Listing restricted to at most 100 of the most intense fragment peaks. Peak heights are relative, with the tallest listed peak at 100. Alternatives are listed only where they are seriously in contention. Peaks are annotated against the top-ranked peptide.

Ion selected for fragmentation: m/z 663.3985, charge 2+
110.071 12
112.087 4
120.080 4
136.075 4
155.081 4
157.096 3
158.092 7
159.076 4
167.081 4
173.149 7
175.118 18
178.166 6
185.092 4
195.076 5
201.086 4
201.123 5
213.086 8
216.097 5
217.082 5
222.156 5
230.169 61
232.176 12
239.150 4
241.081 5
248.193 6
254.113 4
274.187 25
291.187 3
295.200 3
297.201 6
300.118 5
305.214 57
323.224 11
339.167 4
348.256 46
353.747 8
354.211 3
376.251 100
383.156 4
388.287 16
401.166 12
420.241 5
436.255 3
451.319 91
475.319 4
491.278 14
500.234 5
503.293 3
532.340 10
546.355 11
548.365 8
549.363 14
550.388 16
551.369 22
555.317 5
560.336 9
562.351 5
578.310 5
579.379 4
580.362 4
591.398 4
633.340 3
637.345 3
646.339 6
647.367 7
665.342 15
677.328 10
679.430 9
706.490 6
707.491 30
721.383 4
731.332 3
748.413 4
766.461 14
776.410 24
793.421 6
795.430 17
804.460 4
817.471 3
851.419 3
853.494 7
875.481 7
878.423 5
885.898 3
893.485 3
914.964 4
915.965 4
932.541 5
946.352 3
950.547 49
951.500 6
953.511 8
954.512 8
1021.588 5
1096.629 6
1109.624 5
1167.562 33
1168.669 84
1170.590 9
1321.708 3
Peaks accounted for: 305.214 cleaved tag; 348.256 a1+; 376.251 b1+; 401.166 internal PSSE; 451.319 y1+; 500.234 internal PSSEV; 532.340 a3+; 550.388 y2+; 560.336 b3+; 647.367 b4+; 679.430 y3+; 748.413 a5+; 766.461 y4+; 776.410 b5+; 853.494 y5+; 875.481 b6+; 932.541 y6-H2O+; 950.547 y6+
Possible peptides:
#1 [+304.2071]-APSSEVK[+304.2071] | 99%
Calculated monoisotopic mass: 1324.7848 Da
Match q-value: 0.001
Source protein: DNA-directed RNA polymerase II subunit GRINL1A (Polr2m, Q6P6I6)
Protein positions: 162-168
Taxon: Mus musculus
Stretches of unproven order: none

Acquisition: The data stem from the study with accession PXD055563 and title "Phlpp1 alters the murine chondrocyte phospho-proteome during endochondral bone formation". The sample derives from Mus musculus. Conditions of this sample: material: chondrocytes; extract: total protein (unenriched); fraction: 02. Protease: trypsin. Note that the instrument was Orbitrap Fusion Lumos.